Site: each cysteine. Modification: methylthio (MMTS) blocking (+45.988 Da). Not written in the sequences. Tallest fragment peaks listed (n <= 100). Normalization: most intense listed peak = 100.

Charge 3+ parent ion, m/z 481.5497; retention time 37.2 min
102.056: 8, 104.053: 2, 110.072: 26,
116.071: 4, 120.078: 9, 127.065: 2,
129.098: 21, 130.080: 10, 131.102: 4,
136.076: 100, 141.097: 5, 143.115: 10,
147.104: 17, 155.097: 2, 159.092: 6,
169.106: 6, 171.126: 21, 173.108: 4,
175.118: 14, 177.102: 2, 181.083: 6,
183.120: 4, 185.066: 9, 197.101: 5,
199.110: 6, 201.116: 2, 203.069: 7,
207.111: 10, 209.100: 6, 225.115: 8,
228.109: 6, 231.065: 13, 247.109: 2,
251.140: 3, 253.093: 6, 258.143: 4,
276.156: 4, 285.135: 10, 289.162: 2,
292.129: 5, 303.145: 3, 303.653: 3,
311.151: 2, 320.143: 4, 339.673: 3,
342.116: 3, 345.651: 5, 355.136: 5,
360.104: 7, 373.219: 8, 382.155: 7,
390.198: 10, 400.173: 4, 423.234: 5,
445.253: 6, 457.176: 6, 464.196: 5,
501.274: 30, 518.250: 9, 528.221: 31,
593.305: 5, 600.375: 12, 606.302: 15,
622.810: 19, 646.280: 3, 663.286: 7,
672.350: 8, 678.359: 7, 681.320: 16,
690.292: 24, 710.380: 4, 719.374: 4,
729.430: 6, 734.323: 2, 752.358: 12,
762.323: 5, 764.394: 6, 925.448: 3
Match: HFDGAYAYQNEK, probability 0.99
Modifications: none
Chemical formula: C65H87N17O21
Theoretical neutral mass: 1441.6262 Da
Precursor error: +0.7 ppm
Explained intensity: 34%
Backbone bonds with an ion: 6 of 11
Protein match: aldose reductase (AKR1E2, A0A8V0YKB8)
Location: 42-53
Taxon: Gallus gallus
Neutral mass: 1441.627 Da
Labelled peaks: E immonium at 102.056, H immonium at 110.072, Y immonium at 136.076, y2-H2O at 258.143, y2 at 276.156, b2 at 285.135, int(GAY) at 292.129, b3-H2O at 382.155, y3 at 390.198, b5 at 528.221, y5 at 681.320, a7 at 734.323, y6 at 752.358, b7 at 762.323

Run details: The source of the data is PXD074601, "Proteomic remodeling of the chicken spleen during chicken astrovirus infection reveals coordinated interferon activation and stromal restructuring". This sample is of Gallus gallus origin. Sample conditions: strain: specific-pathogen-free White Leghorn; material: spleen; time: 4 days post-infection. The protease here was trypsin. Spectra were acquired on Q Exactive.